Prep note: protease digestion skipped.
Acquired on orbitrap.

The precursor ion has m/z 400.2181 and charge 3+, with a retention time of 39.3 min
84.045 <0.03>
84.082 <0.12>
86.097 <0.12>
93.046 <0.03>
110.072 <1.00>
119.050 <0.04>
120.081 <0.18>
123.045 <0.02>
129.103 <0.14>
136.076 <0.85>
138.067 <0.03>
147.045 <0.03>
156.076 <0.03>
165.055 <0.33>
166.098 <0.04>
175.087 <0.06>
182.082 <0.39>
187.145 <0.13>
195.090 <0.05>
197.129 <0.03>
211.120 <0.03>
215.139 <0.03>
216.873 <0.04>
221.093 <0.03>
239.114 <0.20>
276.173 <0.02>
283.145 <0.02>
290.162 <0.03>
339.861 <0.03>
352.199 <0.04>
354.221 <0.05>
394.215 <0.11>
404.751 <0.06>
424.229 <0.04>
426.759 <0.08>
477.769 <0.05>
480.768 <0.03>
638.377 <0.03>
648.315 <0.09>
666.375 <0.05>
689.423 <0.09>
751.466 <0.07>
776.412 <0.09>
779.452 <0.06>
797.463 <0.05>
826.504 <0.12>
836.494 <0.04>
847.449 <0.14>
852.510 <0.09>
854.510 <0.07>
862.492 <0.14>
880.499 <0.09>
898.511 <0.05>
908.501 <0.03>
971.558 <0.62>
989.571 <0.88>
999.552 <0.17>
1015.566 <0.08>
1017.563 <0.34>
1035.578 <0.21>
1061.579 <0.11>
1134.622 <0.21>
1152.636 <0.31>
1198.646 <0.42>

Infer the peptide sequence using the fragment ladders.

Neutral precursor mass: 1197.632 Da, from m/z 400.2181 at charge 3+.

We read the y series from the C-terminus, starting from water plus a proton (19.018):
y1 182.082: +163.064 = Y
y? 648.315: +466.233 = residues left unassigned
y? 776.412: +128.097 = K
y? 847.449: +71.037 = A
y? 1061.579: +214.130 = a gap that fits L/I + T (order open)
Final y -> MH+: 137.06 = H

b ions read from the N-terminal end; the starting point is a proton (1.007):
b2 239.114: +238.107 = a gap that fits H + T (order open)
b3 352.199: +113.085 = L/I
b? 854.510: +502.311 = residues left unassigned
b? 1017.563: +163.053 = Y
Step from the final b ion to the whole peptide (MH+ - H2O): 163.07 = Y

Joining the ladders at b 239.114 and y 1061.579: 101.05 = T
Joining the ladders at b 854.510 and y 648.315: 303.18 = a gap that fits F + R (order open)

Putting the steps together: HTLAK{303.18}YY. This is not a full sequence. Any L could be I.

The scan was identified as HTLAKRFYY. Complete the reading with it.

303.18: RF, 303.170 by calculation
The peptide's calculated mass is 1197.629 Da.

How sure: 0.99
Annotated peaks: 182.082 [y1]; 648.315 [y4]; 776.412 [y5]; 847.449 [y6]; 424.229 [y6 2+]; 480.768 [y7 2+]; 1061.579 [y8]; 239.114 [b2]; 352.199 [b3]; 276.173 [b5 2+]; 354.221 [b6 2+]; 854.510 [b7]; 1017.563 [b8]; 689.423 [b6-H2O]; 836.494 [b7-H2O]; 999.552 [b8-H2O]; 211.120 [a2]; 826.504 [a7]; 989.571 [a8]; 394.215 [p-H2O 3+]; 1198.646 [p]; 187.145 [internal TL-CO]; 197.129 [internal TL-H2O]; 215.139 [internal TL]; 84.082 [immonium K-NH3]; 86.097 [immonium L/I]; 110.072 [immonium H]; 120.081 [immonium F]; 136.076 [immonium Y]